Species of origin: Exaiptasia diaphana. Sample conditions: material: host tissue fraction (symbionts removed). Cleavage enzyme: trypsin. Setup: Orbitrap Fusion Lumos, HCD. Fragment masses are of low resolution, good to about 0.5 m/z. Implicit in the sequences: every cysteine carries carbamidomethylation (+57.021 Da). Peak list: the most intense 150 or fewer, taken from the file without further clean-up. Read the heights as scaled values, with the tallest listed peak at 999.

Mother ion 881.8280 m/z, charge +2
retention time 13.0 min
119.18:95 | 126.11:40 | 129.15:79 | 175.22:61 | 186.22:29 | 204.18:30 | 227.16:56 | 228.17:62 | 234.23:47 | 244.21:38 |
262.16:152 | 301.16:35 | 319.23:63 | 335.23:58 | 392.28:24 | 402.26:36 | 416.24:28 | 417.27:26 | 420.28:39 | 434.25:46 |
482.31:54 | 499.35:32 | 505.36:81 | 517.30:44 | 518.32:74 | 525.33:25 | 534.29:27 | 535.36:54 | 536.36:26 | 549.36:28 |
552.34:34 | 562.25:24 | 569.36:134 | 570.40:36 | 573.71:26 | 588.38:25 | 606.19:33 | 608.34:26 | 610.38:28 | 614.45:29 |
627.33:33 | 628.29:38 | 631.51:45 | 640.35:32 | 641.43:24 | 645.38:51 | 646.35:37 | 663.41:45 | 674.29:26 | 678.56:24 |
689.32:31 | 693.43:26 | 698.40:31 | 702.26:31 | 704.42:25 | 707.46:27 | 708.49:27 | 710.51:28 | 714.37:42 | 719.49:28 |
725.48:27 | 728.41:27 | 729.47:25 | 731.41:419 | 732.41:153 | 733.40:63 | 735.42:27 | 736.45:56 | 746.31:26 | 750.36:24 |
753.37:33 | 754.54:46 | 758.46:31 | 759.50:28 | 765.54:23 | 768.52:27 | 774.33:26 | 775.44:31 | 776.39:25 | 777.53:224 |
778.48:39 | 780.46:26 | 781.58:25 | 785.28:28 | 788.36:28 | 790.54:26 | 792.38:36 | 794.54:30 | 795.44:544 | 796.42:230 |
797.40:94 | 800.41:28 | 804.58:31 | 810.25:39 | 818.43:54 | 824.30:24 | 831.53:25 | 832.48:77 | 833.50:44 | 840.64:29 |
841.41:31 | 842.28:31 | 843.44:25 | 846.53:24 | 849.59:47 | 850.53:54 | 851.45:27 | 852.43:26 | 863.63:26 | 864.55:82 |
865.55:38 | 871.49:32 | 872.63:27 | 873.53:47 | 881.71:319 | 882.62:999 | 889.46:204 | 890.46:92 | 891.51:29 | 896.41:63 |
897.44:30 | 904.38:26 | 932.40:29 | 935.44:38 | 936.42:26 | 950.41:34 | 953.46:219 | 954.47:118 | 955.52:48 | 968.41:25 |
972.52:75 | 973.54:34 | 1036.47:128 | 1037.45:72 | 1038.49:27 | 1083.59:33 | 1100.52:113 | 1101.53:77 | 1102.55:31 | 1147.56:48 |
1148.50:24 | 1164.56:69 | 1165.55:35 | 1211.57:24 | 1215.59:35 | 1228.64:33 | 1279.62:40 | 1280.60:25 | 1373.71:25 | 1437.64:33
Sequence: TCGTDQM(ox)GTPESM(ox)CR
How sure: high
PTMs: oxidation on M7 and oxidation on M13
Formula: C64H107N21O29S4
Precursor mass error: -0.7 ppm
Cleavages seen: 13 of 14
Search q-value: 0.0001
Measured neutral mass: 1761.641 Da
Order taken from the database: T1-C2
Peak annotations: 175.22 is y1 | 234.23 is a2 | 244.21 is b2-H2O | 262.16 is b2 | 301.16 is b3-H2O | 319.23 is b3 | 335.23 is y2 | 392.28 is a4 | 402.26 is b4-H2O | 420.28 is b4 | 482.31 is y3 | 517.30 is b5-H2O | 535.36 is b5 | 569.36 is y4 | 570.40 is y4+i | 645.38 is b6-H2O | 663.41 is b6 | 698.40 is y5 | 792.38 is b7-H2O | 795.44 is y6 | 796.42 is y6+i | 896.41 is y7 | 897.44 is y7+i | 935.44 is y8-H2O | 950.41 is b9-H2O | 953.46 is y8 | 954.47 is y8+i | 968.41 is b9 | 1100.52 is y9 | 1101.53 is y9+i | 1211.57 is y10-NH3 | 1228.64 is y10